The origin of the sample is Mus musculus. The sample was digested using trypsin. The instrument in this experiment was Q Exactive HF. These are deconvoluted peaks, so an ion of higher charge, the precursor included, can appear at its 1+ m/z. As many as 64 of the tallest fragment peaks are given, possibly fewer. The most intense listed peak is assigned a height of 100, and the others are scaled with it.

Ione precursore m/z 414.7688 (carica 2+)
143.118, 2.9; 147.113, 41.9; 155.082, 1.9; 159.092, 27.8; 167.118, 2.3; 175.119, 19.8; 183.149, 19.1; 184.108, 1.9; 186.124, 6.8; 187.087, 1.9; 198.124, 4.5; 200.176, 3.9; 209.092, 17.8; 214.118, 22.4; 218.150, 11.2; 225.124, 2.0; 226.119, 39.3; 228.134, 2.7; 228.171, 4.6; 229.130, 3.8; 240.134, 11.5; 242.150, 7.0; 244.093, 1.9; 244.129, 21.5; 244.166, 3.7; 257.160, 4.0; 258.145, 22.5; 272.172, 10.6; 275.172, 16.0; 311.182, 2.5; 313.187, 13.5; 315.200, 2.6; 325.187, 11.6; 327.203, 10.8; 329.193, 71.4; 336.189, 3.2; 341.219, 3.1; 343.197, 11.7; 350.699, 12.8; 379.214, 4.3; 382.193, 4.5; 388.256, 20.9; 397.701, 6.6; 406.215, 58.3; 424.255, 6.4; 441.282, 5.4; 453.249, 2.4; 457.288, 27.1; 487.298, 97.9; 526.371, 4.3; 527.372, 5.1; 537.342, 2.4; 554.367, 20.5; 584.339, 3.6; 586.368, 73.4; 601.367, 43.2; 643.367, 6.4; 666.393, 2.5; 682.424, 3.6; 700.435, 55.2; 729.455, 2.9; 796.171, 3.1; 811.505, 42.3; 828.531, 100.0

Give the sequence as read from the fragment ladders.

Charge 2+ and m/z 414.7688 put the neutral mass of the precursor at 827.523 Da.

y ladder (C-terminus first), start = water + proton (19.018):
y1 147.113: +128.095 = K
y2 275.172: +128.059 = Q
y3 388.256: +113.084 = L/I
y5 601.367: +213.111 = a gap consistent with G + R, or N + V
y6 700.435: +99.068 = V
Whole peptide (MH+) minus the last y ion: 128.10 = K

The b series goes from the N-terminus, and its starting value is a proton (1.007):
b2 228.171: +227.164 = a gap consistent with K + V
b4 441.282: +213.111 = a gap consistent with G + R, or N + V
b5 554.367: +113.085 = L/I
b6 682.424: +128.057 = Q
Difference between MH+ less water and the last b ion: 128.10 = K

Putting the steps together: KV<gap 213.111>LQK. This is not a full sequence. L is written for L/I.

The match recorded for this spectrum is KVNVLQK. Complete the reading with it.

The gap of 213.111 is NV, calculated 213.111.
The whole peptide comes to 827.523 Da, against 827.523 measured.

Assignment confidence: 99%
Explained peaks: y1 147.11, a2 200.18, b2 228.17, y4++ 244.17, y2-H2O 257.16, y2-NH3 258.15, y2 275.17, internal-VNV 313.19, b3-NH3 325.19, internal-NVL 327.20, internal-VLQ 341.22, y3 388.26, b4-NH3 424.26, b4 441.28, a5 526.37, b5-NH3 537.34, b5 554.37, y5-NH3 584.34, y5 601.37, b6 682.42, y6 700.44, precursor 828.53